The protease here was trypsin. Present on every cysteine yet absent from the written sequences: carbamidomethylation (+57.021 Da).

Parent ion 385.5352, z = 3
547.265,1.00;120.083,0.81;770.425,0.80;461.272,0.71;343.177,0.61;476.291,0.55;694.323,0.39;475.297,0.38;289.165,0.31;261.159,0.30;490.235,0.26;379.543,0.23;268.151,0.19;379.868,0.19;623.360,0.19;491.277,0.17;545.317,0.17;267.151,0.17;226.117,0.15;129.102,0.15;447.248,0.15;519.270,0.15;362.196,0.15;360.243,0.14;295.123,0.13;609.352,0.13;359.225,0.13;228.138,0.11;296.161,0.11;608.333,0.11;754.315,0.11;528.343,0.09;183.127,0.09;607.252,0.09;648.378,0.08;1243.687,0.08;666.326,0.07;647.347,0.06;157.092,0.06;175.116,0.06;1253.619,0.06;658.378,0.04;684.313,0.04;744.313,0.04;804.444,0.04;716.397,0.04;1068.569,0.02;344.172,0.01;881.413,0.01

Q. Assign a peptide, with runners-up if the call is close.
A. RADFGFTVNK (99%)

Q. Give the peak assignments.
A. 261.159: y2 | 461.272: y4 | 608.333: y5 | 343.177: b3 | 490.235: b4 | 547.265: b5 | 694.323: b6 | 129.102: y1-18 | 296.161: y5-17(2+) | 647.347: y6-18 | 519.270: a5 | 379.868: parent-17(3+) | 120.083: imm. F

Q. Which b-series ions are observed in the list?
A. b3, b4, b5 and b6.

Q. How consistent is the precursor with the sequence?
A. m/z calculated: 385.5366. Resulting error: -3.7 ppm.